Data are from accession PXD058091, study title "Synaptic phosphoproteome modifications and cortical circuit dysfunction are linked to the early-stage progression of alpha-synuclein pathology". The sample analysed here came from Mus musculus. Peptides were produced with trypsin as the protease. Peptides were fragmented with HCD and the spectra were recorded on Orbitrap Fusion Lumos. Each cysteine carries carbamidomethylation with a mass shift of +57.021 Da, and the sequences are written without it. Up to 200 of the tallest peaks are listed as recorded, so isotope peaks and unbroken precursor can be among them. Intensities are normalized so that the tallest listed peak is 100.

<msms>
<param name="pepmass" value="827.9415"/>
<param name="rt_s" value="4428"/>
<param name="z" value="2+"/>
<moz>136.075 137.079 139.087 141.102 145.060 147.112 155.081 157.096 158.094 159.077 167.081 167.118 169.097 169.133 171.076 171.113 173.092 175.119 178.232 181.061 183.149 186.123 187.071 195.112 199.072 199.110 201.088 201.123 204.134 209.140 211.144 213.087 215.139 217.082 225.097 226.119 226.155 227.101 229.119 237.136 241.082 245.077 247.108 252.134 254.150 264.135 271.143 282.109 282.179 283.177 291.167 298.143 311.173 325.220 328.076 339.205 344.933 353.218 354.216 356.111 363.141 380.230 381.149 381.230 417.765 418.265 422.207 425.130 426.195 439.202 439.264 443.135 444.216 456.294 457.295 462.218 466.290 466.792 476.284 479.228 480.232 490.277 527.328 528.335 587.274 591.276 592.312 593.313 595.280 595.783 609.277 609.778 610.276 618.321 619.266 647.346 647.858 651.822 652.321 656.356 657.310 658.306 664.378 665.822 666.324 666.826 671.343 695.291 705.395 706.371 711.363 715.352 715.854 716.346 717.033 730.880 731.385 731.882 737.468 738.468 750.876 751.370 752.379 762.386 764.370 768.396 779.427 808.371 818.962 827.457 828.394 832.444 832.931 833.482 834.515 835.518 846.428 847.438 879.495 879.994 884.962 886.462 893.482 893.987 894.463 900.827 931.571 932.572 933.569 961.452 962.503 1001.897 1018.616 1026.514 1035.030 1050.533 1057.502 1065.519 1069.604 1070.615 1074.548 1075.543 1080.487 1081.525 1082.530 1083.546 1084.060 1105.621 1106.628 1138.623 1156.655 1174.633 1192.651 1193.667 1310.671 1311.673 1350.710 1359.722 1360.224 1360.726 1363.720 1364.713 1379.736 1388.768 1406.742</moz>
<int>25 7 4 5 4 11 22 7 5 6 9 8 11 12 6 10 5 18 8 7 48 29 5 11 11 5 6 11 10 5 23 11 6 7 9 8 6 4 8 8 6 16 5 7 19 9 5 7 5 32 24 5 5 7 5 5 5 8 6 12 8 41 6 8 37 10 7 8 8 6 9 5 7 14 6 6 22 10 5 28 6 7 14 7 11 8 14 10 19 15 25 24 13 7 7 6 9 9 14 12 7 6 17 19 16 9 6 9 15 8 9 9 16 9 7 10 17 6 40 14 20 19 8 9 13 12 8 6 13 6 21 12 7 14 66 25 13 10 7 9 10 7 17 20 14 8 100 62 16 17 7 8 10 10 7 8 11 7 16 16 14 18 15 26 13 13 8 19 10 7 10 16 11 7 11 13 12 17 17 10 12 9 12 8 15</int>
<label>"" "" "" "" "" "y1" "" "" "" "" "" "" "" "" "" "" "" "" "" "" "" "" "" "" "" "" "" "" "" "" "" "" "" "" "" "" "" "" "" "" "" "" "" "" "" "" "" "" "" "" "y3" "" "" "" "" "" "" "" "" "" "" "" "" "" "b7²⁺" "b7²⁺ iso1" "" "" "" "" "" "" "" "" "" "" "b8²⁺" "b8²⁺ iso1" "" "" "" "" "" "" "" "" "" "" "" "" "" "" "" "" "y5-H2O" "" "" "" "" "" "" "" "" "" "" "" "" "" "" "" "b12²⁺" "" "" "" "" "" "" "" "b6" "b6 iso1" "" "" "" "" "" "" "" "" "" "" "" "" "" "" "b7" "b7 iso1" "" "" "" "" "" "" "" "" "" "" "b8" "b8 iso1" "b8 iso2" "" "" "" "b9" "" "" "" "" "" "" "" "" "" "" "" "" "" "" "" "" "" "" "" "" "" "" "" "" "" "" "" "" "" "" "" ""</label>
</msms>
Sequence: KLLPWVPPSWCGSK, probability 80%